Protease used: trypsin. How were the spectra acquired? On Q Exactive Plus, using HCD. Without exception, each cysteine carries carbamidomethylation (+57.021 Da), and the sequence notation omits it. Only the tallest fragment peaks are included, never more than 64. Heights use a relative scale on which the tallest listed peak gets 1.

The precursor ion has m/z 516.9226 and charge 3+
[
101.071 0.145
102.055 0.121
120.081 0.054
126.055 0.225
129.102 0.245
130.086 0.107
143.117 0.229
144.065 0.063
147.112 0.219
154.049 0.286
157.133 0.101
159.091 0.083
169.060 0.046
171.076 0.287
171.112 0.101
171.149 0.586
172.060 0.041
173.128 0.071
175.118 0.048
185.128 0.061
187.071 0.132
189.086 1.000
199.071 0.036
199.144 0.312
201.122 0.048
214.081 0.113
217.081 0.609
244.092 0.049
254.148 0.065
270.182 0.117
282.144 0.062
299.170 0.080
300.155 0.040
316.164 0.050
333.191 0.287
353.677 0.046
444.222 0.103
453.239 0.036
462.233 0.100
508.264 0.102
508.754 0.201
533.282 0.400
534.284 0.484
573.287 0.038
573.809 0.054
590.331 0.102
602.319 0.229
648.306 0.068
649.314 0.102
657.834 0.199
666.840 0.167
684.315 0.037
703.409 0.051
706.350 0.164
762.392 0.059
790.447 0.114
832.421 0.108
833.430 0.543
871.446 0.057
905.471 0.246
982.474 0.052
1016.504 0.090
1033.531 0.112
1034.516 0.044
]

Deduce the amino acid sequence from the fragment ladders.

The precursor m/z of 516.9226 at charge 3+ translates to a neutral mass of 1547.746 Da.

y ladder (C-terminus first), start = water + proton (19.018):
y1 147.112: +128.094 = K
y2 333.191: +186.079 = W
y3 462.233: +129.042 = E
y4 590.331: +128.098 = K
y5 703.409: +113.078 = L/I
y6 790.447: +87.038 = S
y7 905.471: +115.024 = D
y8 1033.531: +128.060 = Q
What remains between the final y ion and the whole peptide (MH+)? 515.22 = a gap, left open

Partial sequence: [515.22]QDSLKEWK. Mass does not tell L from I, so L stands for either.

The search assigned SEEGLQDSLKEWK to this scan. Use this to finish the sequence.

SEEGL weighs 515.223, for the gap of 515.22.
The peptide's calculated mass is 1547.747 Da.

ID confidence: 99%
Annotated peaks:
ion	m/z
imm(Q)	101.07
imm(E)	102.06
y1-H2O	129.10
y1-NH3	130.09
internal-GL-CO	143.12
y1	147.11
imm(W)	159.09
internal-EG-H2O	169.06
internal-GL	171.11
internal-SL-CO	173.13
internal-EG	187.07
a2	189.09
b2-H2O	199.07
internal-SL	201.12
b2	217.08
internal-QD	244.09
internal-EGL-H2O	282.14
internal-GLQ	299.17
internal-EGL	300.16
y2-NH3	316.16
y2	333.19
y3-H2O	444.22
y7²⁺	453.24
y3	462.23
y8-H2O²⁺	508.26
y8-NH3²⁺	508.75
y9²⁺	573.81
y4	590.33
y10²⁺	602.32
y11-H2O²⁺	657.83
y11²⁺	666.84
y5	703.41
y6	790.45
y7	905.47
y8-NH3	1016.50
y8	1033.53